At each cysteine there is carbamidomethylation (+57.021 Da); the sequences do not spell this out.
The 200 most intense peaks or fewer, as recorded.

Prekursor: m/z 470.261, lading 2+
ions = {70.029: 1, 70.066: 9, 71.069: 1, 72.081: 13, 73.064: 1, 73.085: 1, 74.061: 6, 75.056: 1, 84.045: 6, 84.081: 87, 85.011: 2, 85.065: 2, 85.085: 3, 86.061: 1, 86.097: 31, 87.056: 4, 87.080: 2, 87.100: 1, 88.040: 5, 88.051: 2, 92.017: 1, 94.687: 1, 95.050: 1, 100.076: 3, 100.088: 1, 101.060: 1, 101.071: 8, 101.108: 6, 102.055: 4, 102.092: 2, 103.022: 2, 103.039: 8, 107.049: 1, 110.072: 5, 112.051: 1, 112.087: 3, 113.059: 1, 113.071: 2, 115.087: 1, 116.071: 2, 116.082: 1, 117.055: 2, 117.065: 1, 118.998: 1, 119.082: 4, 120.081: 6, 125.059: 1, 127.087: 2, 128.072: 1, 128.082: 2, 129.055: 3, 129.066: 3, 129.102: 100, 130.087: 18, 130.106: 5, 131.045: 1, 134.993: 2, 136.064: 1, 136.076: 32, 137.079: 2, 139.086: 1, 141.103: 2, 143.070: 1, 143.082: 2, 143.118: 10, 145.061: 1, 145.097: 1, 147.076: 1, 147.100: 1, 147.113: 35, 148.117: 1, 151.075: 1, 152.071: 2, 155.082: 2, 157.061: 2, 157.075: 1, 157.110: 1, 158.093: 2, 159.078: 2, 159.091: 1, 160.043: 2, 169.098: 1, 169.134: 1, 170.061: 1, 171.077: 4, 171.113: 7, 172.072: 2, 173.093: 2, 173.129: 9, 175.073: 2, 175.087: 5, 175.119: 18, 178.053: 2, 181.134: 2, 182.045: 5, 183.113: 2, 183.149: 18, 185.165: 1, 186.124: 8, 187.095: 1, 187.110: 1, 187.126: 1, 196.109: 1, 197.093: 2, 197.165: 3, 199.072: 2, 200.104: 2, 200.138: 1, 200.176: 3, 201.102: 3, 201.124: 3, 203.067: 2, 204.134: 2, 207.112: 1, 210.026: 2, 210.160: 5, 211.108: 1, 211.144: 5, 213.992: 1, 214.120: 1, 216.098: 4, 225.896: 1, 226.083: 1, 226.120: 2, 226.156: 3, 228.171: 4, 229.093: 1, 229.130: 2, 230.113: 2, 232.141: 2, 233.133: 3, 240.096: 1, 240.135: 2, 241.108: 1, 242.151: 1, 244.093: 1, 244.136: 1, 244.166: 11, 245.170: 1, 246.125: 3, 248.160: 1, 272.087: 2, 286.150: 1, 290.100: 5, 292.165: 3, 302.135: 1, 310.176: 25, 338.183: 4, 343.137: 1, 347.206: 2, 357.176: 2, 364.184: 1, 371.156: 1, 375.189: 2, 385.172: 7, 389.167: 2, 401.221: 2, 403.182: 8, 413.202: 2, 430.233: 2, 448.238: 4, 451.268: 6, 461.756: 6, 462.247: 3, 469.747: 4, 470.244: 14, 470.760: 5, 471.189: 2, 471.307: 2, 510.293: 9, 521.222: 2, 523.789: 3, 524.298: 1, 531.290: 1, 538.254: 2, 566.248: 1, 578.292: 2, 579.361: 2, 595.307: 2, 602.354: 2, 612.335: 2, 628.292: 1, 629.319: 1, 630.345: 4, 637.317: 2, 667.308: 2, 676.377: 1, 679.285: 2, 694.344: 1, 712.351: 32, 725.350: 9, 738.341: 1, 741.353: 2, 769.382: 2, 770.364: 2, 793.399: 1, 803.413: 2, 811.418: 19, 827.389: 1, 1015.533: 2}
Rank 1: KVSDSLYK
How sure: 0.99
Modifications: none | Chemical formula: C42H70N10O14 | Calculated monoisotopic mass: 938.5073 Da | Explained intensity: 53% | Bonds covered: 5 of 7 | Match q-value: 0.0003 | From protein: Glutamine--tRNA ligase (GLN4, P13188) | Position in protein: 29-36 | Organism: Saccharomyces cerevisiae | Neutral mass: 938.507 Da | Order not fixed by the main ion series: S3-D4, S5-L6
Annotated peaks: 72.08 Imm-V, 73.09 Imm-V isotope, 84.08 Imm-K-NH3, 85.09 Imm-K-NH3 isotope, 86.10 Imm-L/I, 87.10 Imm-L/I isotope, 88.04 Imm-D, 101.11 a1, 129.10 y1-H2O, 130.09 y1-NH3, 130.11 y1-H2O isotope, 136.08 Imm-Y, 137.08 Imm-Y isotope, 147.11 y1, 148.12 y1 isotope, 200.18 a2, 210.16 b2-H2O, 211.14 b2-NH3, 228.17 b2, 272.09 int. SDS-H2O, 290.10 int. SDS, 292.17 y2-H2O, 302.14 int. VSD, 310.18 y2, 364.18 int. SLY, 389.17 int. VSDS, 403.18 int. SDSL, 413.20 b4-NH3, 430.23 b4, 510.29 y4, 602.35 a6, 612.34 b6-H2O, 630.35 b6, 694.34 y6-H2O, 712.35 y6, 811.42 y7

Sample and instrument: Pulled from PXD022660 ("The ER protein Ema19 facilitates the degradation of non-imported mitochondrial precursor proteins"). Species in the dataset: Chlamydomonas reinhardtii and Saccharomyces cerevisiae. Experimental condition: material: cell lysate; medium: full medium with 2% glucose; extract: GFP-Trap co-immunoprecipitation, on-bead tryptic digest. Enzymatic digestion was performed using trypsin. What were the spectra measured on? Q Exactive HF. Multiply charged fragments may be listed at their singly charged m/z, since the data were charge-deconvoluted.